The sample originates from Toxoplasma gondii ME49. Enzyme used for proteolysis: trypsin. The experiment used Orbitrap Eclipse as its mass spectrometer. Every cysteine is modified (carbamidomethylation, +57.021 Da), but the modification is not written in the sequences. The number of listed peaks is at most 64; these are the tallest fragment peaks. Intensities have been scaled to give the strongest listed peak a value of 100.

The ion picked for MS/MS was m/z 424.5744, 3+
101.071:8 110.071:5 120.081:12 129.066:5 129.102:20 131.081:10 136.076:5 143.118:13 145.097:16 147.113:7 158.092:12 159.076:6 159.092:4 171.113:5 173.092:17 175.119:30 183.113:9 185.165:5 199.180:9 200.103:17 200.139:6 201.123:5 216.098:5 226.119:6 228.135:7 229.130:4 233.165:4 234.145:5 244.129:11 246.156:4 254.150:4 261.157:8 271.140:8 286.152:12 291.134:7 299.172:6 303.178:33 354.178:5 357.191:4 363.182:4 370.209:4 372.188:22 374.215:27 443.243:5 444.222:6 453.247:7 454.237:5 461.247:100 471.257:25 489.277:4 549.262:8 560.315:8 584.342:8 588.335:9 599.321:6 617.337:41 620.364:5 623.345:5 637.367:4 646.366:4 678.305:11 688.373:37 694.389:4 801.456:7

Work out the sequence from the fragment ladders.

With m/z 424.5744 and charge 3+, the precursor has a neutral mass of 1270.701 Da.

y ions read from the C-terminal end; the starting point is water plus a proton (19.018):
y1 175.119: +156.101 = R
y2 246.156: +71.037 = A
y3 303.178: +57.022 = G
y4 374.215: +71.037 = A
y5 461.247: +87.032 = S
y6 560.315: +99.068 = V
y7 617.337: +57.022 = G
y8 688.373: +71.036 = A
y9 801.456: +113.083 = L/I
From the final y ion to the whole peptide (MH+): 470.25 = an unassigned stretch

The b ions, taken from the N-terminus, build up from a proton (1.007):
b2 173.092: +172.085 = possibly A + T
b3 244.129: +71.037 = A
b4 372.188: +128.059 = Q
b5 471.257: +99.069 = V
b6 584.342: +113.085 = L/I

Sequence with mass gaps: [172.085]AQVLAGVSAGAR. Any L could be I.

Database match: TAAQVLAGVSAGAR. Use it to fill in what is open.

The gap of 172.085 is TA, calculated 172.085.
Total: 1270.699 Da calculated, 1270.701 Da from the precursor.

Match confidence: firm, 99%
Identified fragments:
101.071,Imm-Q
129.066,int AG
131.081,int SA-CO
145.097,a2
158.092,y1-NH3
159.076,int SA
173.092,b2
175.119,y1
200.103,int AQ
200.139,int QV-CO
216.098,int SAG
226.119,b3-H2O
228.135,int QV
229.130,y2-NH3
244.129,b3
246.156,y2
271.140,int AAQ
286.152,y3-NH3
299.172,int AQV
303.178,y3
354.178,b4-H2O
357.191,y4-NH3
370.209,int AAQV
372.188,b4
374.215,y4
444.222,y5-NH3
453.247,b5-H2O
461.247,y5
471.257,b5
560.315,y6
584.342,b6
599.321,y7-H2O
617.337,y7
637.367,b7-H2O
688.373,y8
694.389,b8-H2O
801.456,y9